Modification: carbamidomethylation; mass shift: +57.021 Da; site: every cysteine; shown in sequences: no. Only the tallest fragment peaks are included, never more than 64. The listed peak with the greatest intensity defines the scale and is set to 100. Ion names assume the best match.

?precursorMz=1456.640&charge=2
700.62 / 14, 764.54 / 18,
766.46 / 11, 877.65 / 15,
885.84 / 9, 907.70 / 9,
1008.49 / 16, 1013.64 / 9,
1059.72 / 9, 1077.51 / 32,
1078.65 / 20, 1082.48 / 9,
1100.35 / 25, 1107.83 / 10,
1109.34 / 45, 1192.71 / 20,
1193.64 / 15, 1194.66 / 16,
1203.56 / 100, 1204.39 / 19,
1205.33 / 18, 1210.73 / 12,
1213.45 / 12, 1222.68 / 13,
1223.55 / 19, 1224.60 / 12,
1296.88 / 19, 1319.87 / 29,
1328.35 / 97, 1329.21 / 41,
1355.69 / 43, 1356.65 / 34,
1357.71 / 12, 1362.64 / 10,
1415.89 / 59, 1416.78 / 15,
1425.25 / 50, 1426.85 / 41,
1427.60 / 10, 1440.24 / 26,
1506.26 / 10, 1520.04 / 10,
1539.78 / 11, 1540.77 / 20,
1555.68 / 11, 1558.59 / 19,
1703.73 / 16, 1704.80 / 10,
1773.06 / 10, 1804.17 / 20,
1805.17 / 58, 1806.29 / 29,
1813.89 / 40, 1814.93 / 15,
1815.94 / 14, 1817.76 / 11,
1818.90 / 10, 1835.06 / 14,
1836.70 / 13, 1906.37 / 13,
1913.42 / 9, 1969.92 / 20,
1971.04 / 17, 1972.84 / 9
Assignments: 764.54 is y6+ | 877.65 is y7+ +I | 1077.51 is y9+ +EA | 1192.71 is y10+ +D | 1355.69 is y11+ +Y | 1426.85 is y12+ +A | 1813.89 is y15+ +NCL | 907.70 is y15++ | 1969.92 is y17+ +GV | 1194.66 is y21++ | 1328.35 is y24++ +PLG | 1213.45 is b12+ | 1082.48 is b11-NH3+ | 1540.77 is b15-NH3+ | 1703.73 is b16-NH3+ | 1817.76 is b17-H2O+ | 1539.78 is y13+ or b15-H2O+ | 1078.65 is y9+ iso1 | 1193.64 is y10+ iso1 | 1356.65 is y11+ iso1 | 1704.80 is b16-NH3+ iso1 | 1814.93 is y15+ iso1 | 1818.90 is b17-H2O+ iso1 | 1971.04 is y17+ iso1
Candidates, best first: {"QEPLGSDSEGVNCLAYDEAIM(ox)AQQDR": "99%"}
Elemental formula: C118H186N34O48S2
Calculated mass: 2911.2600 Da
Backbone bonds with an ion: 11 of 25
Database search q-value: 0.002
From protein: Ubiquitin thioesterase OTUB1 (Otub1, Q7TQI3)
Position in protein: 11-36
Organism: Mus musculus
Order not shown by the fragments: Q1-E2, P3-G5, S6-E9, G10-V11, C13-L14, E18-A19, M21-R26

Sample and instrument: Sampled organism(s): Mus musculus. Sample conditions: run type: fraction series; material: brain; extract: whole proteome, in-gel tryptic digest; fraction: 10. Cleaved with trypsin. Fragmentation was carried out by CID, with LTQ Orbitrap as the instrument. The fragment scans are low resolution (about ±0.5 m/z).